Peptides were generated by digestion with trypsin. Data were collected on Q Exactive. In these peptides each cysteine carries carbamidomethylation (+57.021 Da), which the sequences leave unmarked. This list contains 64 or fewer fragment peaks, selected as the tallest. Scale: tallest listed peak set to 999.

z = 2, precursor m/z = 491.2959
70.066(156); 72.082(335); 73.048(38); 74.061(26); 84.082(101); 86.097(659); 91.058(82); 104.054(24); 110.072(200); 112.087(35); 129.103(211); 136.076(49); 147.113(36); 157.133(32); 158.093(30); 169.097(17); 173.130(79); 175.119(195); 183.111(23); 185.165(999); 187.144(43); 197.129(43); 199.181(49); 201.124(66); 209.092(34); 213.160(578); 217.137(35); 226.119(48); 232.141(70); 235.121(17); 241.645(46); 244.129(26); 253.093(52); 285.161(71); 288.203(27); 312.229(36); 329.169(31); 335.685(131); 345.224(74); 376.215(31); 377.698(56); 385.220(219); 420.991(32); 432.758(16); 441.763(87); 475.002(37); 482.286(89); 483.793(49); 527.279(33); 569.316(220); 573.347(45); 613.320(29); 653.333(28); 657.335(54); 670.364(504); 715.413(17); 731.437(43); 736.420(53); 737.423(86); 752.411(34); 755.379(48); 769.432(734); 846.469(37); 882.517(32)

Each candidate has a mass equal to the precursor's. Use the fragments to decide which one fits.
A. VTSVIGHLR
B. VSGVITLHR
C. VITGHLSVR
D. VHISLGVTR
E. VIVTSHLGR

Result: E, VIVTSHLGR. Looking at matched b and y ions, we get 7 for A, 4 for B, 6 for C, 3 for D and 15 for E.

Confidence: high
Fragment matches: 185.165 a2, 769.432 y7, 86.097 L/I immonium, 213.160 b2, 670.364 y6, 72.082 V immonium, 569.316 y5, 385.220 y7++, 110.072 H immonium, 175.119 y1, 335.685 y6++, 482.286 y4, 441.763 y8++, 173.130 internal VT-CO, 345.224 y3, 285.161 y5++, 232.141 y2, 201.124 internal VT, 241.645 y4++, 312.229 b3, 112.087 R-NH3 immonium, 752.411 y7-NH3, 882.517 y8, 376.215 y7-H2O++, 158.093 y1-NH3, 653.333 y6-NH3, 74.061 T immonium, 183.111 internal VT-H2O, 432.758 y8-H2O++